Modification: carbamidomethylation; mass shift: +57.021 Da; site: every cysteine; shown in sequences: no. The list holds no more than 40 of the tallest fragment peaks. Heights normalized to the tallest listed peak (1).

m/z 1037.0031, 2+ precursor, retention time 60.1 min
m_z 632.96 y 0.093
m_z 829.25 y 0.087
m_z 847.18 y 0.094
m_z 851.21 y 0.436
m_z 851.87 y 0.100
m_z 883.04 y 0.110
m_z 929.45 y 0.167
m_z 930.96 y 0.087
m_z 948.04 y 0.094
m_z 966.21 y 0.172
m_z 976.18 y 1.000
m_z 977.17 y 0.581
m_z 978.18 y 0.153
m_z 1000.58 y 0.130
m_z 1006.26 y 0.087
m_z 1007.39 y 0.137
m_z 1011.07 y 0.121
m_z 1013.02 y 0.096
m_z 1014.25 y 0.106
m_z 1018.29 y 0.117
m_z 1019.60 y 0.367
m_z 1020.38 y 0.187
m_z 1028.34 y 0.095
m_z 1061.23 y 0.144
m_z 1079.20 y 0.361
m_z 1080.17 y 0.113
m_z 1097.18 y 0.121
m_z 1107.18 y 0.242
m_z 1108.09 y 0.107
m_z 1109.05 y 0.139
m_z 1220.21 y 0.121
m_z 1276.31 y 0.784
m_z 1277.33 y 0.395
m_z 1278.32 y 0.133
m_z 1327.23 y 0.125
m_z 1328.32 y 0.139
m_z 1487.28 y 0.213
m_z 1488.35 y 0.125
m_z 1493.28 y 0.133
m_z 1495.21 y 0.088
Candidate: TLTTYN[+0.9840]GTLMPQTEQAFR [favoured, 70%]
Neutral mass: 2071.992 Da
Explained peaks: 632.96 = y(5)-NH3, 966.21 = b(9), 976.18 = y(8), 977.17 = y(8) iso1, 1079.20 = b(10)-H2O, 1097.18 = b(10), 1107.18 = y(9), 1108.09 = y(9) iso1, 1220.21 = y(10), 1493.28 = y(13)

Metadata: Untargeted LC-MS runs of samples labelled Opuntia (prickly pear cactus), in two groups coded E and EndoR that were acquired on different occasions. The digest was prepared with trypsin. The spectra were recorded with CID fragmentation. MS2 resolution: low (0.5 m/z tolerance).